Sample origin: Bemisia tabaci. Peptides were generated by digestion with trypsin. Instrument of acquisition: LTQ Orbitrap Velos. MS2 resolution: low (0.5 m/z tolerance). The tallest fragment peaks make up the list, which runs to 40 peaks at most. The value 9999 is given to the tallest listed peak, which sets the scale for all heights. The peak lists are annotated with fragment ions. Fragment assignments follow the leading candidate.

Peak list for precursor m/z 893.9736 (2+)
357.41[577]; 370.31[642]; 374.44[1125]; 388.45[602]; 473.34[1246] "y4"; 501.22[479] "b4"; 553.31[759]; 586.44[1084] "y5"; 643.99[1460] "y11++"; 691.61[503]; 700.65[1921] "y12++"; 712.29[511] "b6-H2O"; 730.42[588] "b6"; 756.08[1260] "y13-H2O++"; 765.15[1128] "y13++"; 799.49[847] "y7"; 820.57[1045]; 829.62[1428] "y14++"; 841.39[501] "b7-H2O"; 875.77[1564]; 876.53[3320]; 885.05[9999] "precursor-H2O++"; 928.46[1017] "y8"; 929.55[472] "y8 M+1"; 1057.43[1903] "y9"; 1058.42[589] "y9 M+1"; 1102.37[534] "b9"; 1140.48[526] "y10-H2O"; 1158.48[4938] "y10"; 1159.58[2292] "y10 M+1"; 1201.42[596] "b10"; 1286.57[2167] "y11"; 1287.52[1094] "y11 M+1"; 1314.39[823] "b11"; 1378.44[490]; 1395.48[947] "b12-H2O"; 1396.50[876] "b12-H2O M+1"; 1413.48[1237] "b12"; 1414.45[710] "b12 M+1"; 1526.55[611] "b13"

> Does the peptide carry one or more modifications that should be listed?
No, none to report.

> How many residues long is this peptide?
15 residues long.

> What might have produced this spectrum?
EEEIKTEENVLVLNK (99%)

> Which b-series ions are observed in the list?
b4, b6, b9, b10, b11, b12 and b13.